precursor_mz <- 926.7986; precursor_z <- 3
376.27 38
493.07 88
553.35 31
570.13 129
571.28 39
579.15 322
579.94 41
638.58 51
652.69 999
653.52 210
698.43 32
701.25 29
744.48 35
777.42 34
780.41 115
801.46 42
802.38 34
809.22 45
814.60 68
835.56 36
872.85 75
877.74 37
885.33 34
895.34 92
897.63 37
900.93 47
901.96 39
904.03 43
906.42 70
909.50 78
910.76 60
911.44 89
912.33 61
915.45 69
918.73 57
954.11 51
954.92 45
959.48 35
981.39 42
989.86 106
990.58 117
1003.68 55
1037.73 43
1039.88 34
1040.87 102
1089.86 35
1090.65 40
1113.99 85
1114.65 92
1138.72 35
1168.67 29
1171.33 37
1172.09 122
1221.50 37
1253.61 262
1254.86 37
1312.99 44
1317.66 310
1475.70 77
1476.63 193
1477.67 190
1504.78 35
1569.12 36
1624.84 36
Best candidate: [+229.1629]-K[+229.1629]PGAGDTAFPGTGGFSATFDYQQ
How sure: 0.99
Modified residues: a TMT 6/10/11-plex tag on the N-terminus and a TMT 6/10/11-plex tag on K1; Precursor mass error: +1.3 ppm; Matched intensity: 39%; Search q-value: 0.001; Source protein: RNA-binding protein 14 (RBM14, Q96PK6); Position in protein: 167-189; Taxon: Homo sapiens; Measured neutral mass: 2777.374 Da; Cleavage: one end was not made by the enzyme; Residues the ladder does not order: K1-D6, T7-A8, P10-T12, G13-F15, T18-F19, Y21-Q23
Fragment matches:
493.07  b6^2+
553.35  y4
570.13  b8-H2O^2+
579.15  b8^2+
652.69  b9^2+
780.41  b12^2+
801.46  y6
910.76  b15^2+
954.11  b16^2+
959.48  y8
989.86  b17^2+
1113.99  b19^2+
1138.72  b8-H2O
1171.33  b20^2+
1475.70  y14

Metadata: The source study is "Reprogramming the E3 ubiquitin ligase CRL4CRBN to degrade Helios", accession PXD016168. Organism(s): Homo sapiens. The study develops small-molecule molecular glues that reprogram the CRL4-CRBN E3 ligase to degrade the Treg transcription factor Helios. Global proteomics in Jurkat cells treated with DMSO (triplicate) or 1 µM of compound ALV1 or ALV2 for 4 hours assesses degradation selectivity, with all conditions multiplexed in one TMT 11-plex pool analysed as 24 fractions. Recorded for this sample: run type: fraction series; strain: Jurkat; material: cells; health: T-cell acute lymphoblastic leukemia cell line; time: 4 hours; tmt channels: vehicle (DMSO) x3, ALV1 1 µM, ALV2 1 µM; fraction: 19. Enzymatic digestion was performed using trypsin. Fragmentation was carried out by CID, with Orbitrap Fusion Lumos as the instrument. Fragment masses are of low resolution, good to about 0.5 m/z.